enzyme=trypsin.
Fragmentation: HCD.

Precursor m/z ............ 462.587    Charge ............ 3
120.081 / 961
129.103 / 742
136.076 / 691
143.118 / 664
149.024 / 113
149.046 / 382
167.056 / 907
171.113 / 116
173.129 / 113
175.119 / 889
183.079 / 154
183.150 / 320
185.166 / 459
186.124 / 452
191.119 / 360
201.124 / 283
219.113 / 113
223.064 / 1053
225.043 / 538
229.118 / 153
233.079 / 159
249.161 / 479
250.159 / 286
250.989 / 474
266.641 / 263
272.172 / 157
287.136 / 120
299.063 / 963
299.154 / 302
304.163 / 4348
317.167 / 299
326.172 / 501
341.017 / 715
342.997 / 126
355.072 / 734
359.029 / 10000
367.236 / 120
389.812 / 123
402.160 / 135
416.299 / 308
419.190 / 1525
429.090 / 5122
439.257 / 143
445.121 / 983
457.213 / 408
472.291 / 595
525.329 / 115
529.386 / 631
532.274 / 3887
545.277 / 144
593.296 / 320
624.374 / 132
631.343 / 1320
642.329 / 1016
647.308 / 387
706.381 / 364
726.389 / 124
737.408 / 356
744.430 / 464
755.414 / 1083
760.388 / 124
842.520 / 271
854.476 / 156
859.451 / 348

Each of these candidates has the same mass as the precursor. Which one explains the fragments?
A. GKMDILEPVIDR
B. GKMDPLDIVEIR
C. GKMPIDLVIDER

C, i.e. GKMPIDLVIDER. b and y ions with a match: 4 for A, 5 for B and 13 for C.

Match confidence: very strong
Assigned peaks: 304.163: y2 | 532.274: y4 | 419.190: y3 | 631.343: y5 | 755.414: b7 | 642.329: b6 | 175.119: y1 | 326.172: int. PID | 744.430: y6 | 186.124: b2 | 457.213: int. MPID | 737.408: b7-18 | 859.451: y7 | 299.154: b3-18 | 317.167: b3 | 266.641: y4^2 | 854.476: b8 | 439.257: int. PIDL | 402.160: y3-17 | 287.136: y2-17